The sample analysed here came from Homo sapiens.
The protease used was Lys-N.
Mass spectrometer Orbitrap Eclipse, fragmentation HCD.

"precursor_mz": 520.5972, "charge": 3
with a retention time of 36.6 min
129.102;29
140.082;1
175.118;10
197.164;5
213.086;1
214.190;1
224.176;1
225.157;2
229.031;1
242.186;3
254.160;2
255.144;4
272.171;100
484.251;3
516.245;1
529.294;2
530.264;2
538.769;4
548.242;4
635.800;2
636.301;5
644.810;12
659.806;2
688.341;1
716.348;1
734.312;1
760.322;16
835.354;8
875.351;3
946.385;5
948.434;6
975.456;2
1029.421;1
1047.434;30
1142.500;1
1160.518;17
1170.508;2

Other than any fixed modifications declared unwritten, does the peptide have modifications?
No, there is none to report.

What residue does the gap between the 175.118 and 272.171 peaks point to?
Gap: 97.053 | Match: proline (P) | Residue mass: 97.053

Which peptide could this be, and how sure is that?
KLTADFREDPDPR 0.99

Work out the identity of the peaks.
{"y1": 175.118, "int DP": 213.086, "a2": 214.190, "b2-H2O": 224.176, "b2-NH3": 225.157, "b2": 242.186, "y2-H2O": 254.160, "y2-NH3": 255.144, "y2": 272.171, "y4": 484.251, "y8(2+)": 516.245, "b5": 529.294, "b9-NH3(2+)": 530.264, "b9(2+)": 538.769, "int DFRE": 548.242, "b11-H2O(2+)": 635.800, "b11-NH3(2+)": 636.301, "b11(2+)": 644.810, "y11(2+)": 659.806, "y12(2+)": 716.348}

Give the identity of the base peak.
The peak at m/z 272.171 comes from y2, that is, the last 2 residues (PR), charge 1+.

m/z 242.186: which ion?
mz=242.186; ion=b2; description=the first 2 residues (KL), charge 1+